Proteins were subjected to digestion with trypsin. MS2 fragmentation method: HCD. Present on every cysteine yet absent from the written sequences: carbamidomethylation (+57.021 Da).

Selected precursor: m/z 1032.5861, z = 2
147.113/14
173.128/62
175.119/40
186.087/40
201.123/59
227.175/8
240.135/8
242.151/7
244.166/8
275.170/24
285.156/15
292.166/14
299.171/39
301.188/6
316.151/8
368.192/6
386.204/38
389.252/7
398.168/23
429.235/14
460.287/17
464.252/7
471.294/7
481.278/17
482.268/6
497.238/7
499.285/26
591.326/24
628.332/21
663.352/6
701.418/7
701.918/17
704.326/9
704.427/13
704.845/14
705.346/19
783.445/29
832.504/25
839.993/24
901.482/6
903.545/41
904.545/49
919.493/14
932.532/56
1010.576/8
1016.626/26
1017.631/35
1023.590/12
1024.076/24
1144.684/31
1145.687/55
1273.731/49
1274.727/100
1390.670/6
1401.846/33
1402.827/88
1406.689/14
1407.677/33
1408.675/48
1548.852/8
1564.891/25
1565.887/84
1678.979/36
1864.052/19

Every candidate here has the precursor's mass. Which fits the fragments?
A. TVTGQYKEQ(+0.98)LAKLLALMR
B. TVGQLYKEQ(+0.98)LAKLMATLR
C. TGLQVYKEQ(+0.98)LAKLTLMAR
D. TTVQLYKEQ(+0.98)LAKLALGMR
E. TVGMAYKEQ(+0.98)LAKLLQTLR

B, peptide TVGQLYKEQ(+0.98)LAKLMATLR.

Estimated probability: 0.90
Labelled peaks: 1274.727 is y11 | 1402.827 is y12 | 1565.887 is y13 | 173.128 is a2 | 201.123 is b2 | 932.532 is y16++ | 1145.687 is y10 | 903.545 is y8 | 175.119 is y1 | 186.087 is int(GQ) | 299.171 is int(GQL) | 386.204 is b4 | 1678.979 is y14 | 783.445 is y13++ | 1016.626 is y9 | 499.285 is b5 | 832.504 is y7 | 839.993 is y14++ | 591.326 is y5 | 1024.076 is precursor-NH3++ | 1864.052 is y16 | 481.278 is b5-H2O | 701.918 is y12++ | 460.287 is y4 | 285.156 is int(VGQ) | 292.166 is int(YK) | 919.493 is b8 | 1023.590 is precursor-H2O++ | 240.135 is b3-H2O | 1548.852 is y13-NH3 | 471.294 is a5 | 242.151 is int(QL) | 389.252 is y3 | 482.268 is b5-NH3 | 901.482 is b8-H2O | 368.192 is b4-H2O